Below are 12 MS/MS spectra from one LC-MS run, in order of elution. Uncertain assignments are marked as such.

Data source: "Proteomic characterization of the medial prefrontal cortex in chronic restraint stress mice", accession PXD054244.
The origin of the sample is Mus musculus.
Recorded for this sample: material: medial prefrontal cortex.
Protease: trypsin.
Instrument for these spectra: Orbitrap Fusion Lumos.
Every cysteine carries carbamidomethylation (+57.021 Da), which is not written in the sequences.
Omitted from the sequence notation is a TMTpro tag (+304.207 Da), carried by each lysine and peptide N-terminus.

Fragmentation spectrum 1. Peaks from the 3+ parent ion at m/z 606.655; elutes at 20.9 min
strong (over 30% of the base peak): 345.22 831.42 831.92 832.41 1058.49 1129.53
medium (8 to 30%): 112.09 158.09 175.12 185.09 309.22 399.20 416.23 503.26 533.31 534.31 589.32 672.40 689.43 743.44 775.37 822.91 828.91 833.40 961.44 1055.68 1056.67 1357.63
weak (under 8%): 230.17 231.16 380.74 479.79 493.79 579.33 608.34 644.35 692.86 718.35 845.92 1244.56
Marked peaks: [(345.22, "b3 2+"), (1129.53, "y13"), (1058.49, "y12"), (175.12, "y1"), (672.40, "b3-NH3"), (399.20, "y4-NH3"), (743.44, "b4-NH3"), (416.23, "y4"), (961.44, "y11"), (689.43, "b3"), (503.26, "y5"), (775.37, "y9"), (185.09, "int(SP)"), (158.09, "y1-NH3"), (1357.63, "y15"), (112.09, "imm R-NH3"), (493.79, "b6 2+"), (692.86, "b12-H2O 2+"), (1244.56, "y14"), (718.35, "y8"), (231.16, "b1 2+"), (380.74, "b4 2+")]
Candidate peptides:
#1 RLDAPEGGGGTSPSGR	0.99
Modifications: only the fixed ones
Formula: C68[13C]7H125N23[15N]2O27
Calculated mass: 1816.9352 Da
Matched intensity: 52%

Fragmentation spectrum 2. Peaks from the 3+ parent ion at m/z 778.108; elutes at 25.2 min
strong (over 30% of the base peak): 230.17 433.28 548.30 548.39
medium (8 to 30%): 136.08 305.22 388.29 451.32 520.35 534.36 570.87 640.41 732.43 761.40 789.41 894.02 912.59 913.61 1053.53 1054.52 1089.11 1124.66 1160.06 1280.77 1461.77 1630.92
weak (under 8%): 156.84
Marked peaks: [(548.30, "b2"), (433.28, "b1"), (305.22, "tag ion"), (451.32, "y1"), (136.08, "imm Y"), (1630.92, "y9"), (534.36, "y4 2+"), (789.41, "b5"), (640.41, "y6 2+"), (1053.53, "b7")]
Candidate peptides:
#1 QDPGSYTPDSKPK	0.99
Modifications: only the fixed ones
Formula: C85[13C]21H169N19[15N]6O32
Calculated mass: 2331.2892 Da
Matched intensity: 41%

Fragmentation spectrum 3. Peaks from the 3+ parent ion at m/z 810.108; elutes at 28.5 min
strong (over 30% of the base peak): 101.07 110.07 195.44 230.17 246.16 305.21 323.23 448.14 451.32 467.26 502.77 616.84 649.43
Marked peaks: [(110.07, "imm H"), (649.43, "y3"), (616.84, "b8 2+"), (451.32, "y1"), (502.77, "b6 2+"), (467.26, "b5 2+"), (101.07, "imm Q"), (305.21, "tag ion")]
Candidate peptides:
#1 HQSYLALDETETSPTK	0.90
Modifications: only the fixed ones
Formula: C94[13C]14H172N22[15N]4O36
Calculated mass: 2427.2779 Da
Matched intensity: 71%

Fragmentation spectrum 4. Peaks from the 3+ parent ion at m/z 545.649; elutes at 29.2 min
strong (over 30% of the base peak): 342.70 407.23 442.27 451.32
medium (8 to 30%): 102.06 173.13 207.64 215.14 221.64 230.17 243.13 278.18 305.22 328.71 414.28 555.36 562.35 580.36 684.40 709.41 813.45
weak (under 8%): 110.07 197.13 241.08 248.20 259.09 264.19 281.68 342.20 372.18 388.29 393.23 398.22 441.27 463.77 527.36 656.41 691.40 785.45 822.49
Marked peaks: [(442.27, "b1"), (342.70, "b3 2+"), (407.23, "b4 2+"), (451.32, "y1"), (221.64, "b1 2+"), (580.36, "y2"), (709.41, "y3"), (414.28, "a1"), (278.18, "b2 2+"), (555.36, "b2"), (102.06, "imm E"), (813.45, "b4"), (684.40, "b3"), (215.14, "int(LE-CO)"), (305.22, "tag ion"), (243.13, "int(LE)"), (562.35, "y2-H2O"), (691.40, "y3-H2O"), (110.07, "imm H"), (822.49, "y4"), (241.08, "int(EE-H2O)"), (259.09, "int(EE)"), (372.18, "int(LEE)"), (463.77, "b5 2+"), (785.45, "a4"), (398.22, "b4-H2O 2+"), (527.36, "a2"), (656.41, "a3"), (281.68, "y2-H2O 2+")]
Candidate peptides:
#1 HLEELEEK	0.99
Modifications: only the fixed ones
Formula: C60[13C]14H121N13[15N]4O23
Calculated mass: 1633.9172 Da
Matched intensity: 86%

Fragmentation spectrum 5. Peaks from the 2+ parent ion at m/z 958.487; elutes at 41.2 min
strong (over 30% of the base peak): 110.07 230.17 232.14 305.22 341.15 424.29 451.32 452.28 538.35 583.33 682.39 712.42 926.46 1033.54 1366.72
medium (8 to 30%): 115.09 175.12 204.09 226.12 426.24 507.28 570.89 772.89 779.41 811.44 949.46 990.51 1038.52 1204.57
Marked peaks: [(452.28, "b1"), (583.33, "b2"), (305.22, "tag ion"), (926.46, "b5"), (712.42, "y4"), (682.39, "b3"), (538.35, "y2"), (451.32, "y1"), (424.29, "a1"), (811.44, "b4"), (990.51, "y6")]
Candidate peptides:
#1 FMVEDYDSSSK	0.99
Modifications: only the fixed ones
Formula: C72[13C]14H132N14[15N]4O28S
Calculated mass: 1914.9530 Da
Matched intensity: 46%

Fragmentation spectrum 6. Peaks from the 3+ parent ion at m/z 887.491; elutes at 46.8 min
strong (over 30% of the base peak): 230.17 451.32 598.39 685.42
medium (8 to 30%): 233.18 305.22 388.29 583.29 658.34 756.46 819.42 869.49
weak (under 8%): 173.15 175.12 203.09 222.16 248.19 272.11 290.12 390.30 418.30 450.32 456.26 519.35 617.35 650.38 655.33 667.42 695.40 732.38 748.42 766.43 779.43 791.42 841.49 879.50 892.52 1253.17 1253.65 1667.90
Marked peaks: [(305.22, "tag ion"), (779.43, "b4"), (617.35, "y5"), (418.30, "b1"), (390.30, "a1"), (175.12, "y1"), (892.52, "b5"), (650.38, "b3"), (1667.90, "y12"), (519.35, "b2"), (748.42, "y10 2+")]
Candidate peptides:
#1 LTMELTGDSMEVKPIMTR	0.90
Modifications: only the fixed ones
Formula: C102[13C]14H200N24[15N]4O35S3
Calculated mass: 2659.4244 Da
Matched intensity: 12%

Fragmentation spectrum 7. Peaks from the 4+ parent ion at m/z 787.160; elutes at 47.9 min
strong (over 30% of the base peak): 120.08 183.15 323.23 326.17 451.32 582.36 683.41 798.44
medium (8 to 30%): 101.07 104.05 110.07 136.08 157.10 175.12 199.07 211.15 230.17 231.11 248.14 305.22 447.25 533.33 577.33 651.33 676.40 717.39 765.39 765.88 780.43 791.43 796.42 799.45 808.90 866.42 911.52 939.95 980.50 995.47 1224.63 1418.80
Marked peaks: [(451.32, "y1"), (798.44, "y4"), (582.36, "y2"), (326.17, "int(PLD)"), (120.08, "imm F"), (683.41, "y3"), (110.07, "imm H"), (305.22, "tag ion"), (780.43, "y4-H2O"), (101.07, "imm Q"), (104.05, "imm M"), (911.52, "y5")]
Candidate peptides:
#1 QFDSPMPSPFHGGSFTLPLDTMK	0.60
#2 something unlisted	0.40

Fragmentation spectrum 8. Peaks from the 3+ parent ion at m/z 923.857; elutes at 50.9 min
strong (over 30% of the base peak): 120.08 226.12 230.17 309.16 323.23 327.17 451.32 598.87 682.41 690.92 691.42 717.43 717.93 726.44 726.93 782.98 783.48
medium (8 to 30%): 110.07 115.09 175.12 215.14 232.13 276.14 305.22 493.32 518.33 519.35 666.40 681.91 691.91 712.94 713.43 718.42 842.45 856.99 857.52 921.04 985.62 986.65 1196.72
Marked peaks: [(726.93, "b8 2+ isotope"), (726.44, "b8 2+"), (717.93, "b8-NH3 2+"), (598.87, "b5 2+"), (120.08, "imm F"), (682.41, "b7-NH3 2+"), (309.16, "int(PNP)"), (327.17, "int(PQT)"), (690.92, "b7 2+"), (782.98, "b9 2+"), (717.43, "b8-H2O 2+"), (681.91, "b7-H2O 2+"), (305.22, "tag ion"), (985.62, "b3"), (493.32, "b3 2+"), (1196.72, "b5"), (232.13, "y2")]
Candidate peptides:
#1 KFTPNPSAIFQTSAPQTLNV	0.90
Modifications: only the fixed ones
Formula: C114[13C]14H203N27[15N]4O36
Calculated mass: 2768.5358 Da
Matched intensity: 52%

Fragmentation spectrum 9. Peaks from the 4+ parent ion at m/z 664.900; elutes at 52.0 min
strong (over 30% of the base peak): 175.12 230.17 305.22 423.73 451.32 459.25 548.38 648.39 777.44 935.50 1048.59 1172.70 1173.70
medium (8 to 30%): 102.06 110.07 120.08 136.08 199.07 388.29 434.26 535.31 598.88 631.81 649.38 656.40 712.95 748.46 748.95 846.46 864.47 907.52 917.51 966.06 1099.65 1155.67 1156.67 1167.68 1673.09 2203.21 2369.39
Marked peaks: [(548.38, "y2"), (935.50, "b6"), (451.32, "y1"), (648.39, "b3"), (1048.59, "b7"), (305.22, "tag ion"), (777.44, "b4"), (846.46, "b5-H2O"), (535.31, "b2"), (598.88, "y5 2+"), (864.47, "b5"), (656.40, "y6 2+"), (917.51, "b6-H2O"), (102.06, "imm E"), (748.46, "y8 2+"), (434.26, "b1"), (712.95, "y7 2+")]
Candidate peptides:
#1 ETLESALIALDSEKPK	0.99
Modifications: only the fixed ones
Formula: C100[13C]21H205N21[15N]6O37
Calculated mass: 2655.5516 Da
Matched intensity: 53%

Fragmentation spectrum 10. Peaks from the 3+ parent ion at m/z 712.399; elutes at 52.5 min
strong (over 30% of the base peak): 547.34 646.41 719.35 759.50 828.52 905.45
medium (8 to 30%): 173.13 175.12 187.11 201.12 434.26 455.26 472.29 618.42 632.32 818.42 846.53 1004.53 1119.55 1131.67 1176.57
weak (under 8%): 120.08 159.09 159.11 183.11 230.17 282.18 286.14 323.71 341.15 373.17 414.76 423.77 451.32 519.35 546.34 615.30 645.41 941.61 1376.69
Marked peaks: [(646.41, "b3"), (547.34, "b2"), (905.45, "y8"), (719.35, "y6"), (759.50, "b4"), (828.52, "b5-H2O"), (846.53, "b5"), (1176.57, "y11"), (434.26, "b1"), (818.42, "y7"), (472.29, "y4"), (173.13, "int(IS-CO)"), (1004.53, "y9"), (632.32, "y5"), (175.12, "y1"), (455.26, "y4-NH3"), (201.12, "int(IS)"), (187.11, "int(VS)"), (1119.55, "y10"), (618.42, "a3"), (1131.67, "b8"), (286.14, "int(IGD)"), (183.11, "int(IS-H2O)"), (373.17, "int(SIGD)"), (159.11, "int(VS-CO)"), (941.61, "b6-H2O"), (519.35, "a2"), (615.30, "y5-NH3"), (1376.69, "y13")]
Candidate peptides:
#1 ELVISIGDVSVSCPSLR	0.99
Modifications: only the fixed ones
Formula: C86[13C]7H160N22[15N]2O30S
Calculated mass: 2134.1628 Da
Matched intensity: 92%

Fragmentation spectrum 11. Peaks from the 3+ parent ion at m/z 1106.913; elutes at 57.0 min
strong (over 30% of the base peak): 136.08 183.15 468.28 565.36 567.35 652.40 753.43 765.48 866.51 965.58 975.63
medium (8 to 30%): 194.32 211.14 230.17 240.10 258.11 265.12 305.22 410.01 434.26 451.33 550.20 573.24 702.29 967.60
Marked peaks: [(866.51, "b4"), (965.58, "b5"), (753.43, "b3"), (765.48, "y4"), (652.40, "y3"), (468.28, "b1"), (136.08, "imm Y"), (975.63, "y6"), (567.35, "b2"), (183.15, "int(PL-CO)"), (565.36, "y2"), (451.33, "y1"), (240.10, "int(EQ-H2O)"), (305.22, "tag ion"), (211.14, "int(PL)"), (258.11, "int(EQ)"), (573.24, "int(PLSCD)")]
Candidate peptides:
#1 YVWLVYEQEQPLSCDEPILSNK	0.90
Modifications: only the fixed ones
Formula: C139[13C]14H234N30[15N]4O45S
Calculated mass: 3317.7139 Da
Matched intensity: 84%

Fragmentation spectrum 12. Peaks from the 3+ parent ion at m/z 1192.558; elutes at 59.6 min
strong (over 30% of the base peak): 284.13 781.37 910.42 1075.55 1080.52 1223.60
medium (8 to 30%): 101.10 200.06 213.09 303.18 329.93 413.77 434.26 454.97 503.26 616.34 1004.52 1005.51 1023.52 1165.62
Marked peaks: [(1080.52, "b7"), (910.42, "b5"), (1075.55, "y10"), (781.37, "b4"), (284.13, "int(PDA)"), (213.09, "int(PD)"), (434.26, "b1"), (1004.52, "y9"), (1023.52, "b6"), (303.18, "y2"), (1005.51, "b6-H2O"), (616.34, "y5"), (503.26, "y4")]
Candidate peptides:
#1 ETMDELGLPDAMNMDSADLFASATELAEQR	0.90
Modifications: only the fixed ones
Formula: C143[13C]7H240N36[15N]2O56S3
Calculated mass: 3574.6438 Da
Matched intensity: 80%